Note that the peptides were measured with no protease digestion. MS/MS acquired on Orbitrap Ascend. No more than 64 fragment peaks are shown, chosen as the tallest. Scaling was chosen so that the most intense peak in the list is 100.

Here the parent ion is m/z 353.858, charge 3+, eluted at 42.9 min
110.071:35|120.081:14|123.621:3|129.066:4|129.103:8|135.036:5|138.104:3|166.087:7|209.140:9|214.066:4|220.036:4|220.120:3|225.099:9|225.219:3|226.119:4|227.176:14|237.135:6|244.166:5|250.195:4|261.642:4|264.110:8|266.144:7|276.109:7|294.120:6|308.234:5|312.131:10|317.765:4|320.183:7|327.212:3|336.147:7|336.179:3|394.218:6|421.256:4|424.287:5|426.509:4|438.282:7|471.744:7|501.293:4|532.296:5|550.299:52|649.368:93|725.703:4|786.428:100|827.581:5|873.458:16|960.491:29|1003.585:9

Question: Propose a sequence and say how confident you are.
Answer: VSSHVERVF
Estimated confidence: 99%
Other candidates: none found

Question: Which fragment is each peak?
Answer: y_1 (166.087), y_3 (421.256), y_4 (550.299), y_5 (649.368), y_6 (786.428), y_7 (873.458), y_8 (960.491), y_8-H2O++ (471.744), int HV-CO (209.140), int SH (225.099), int HV (237.135), int SSH-H2O (294.120), int SSH (312.131), Imm-H (110.071), Imm-F (120.081)

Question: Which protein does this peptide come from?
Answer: AFG2-interacting ribosome maturation factor (AIRIM, Q9NX04), residues 102 to 110.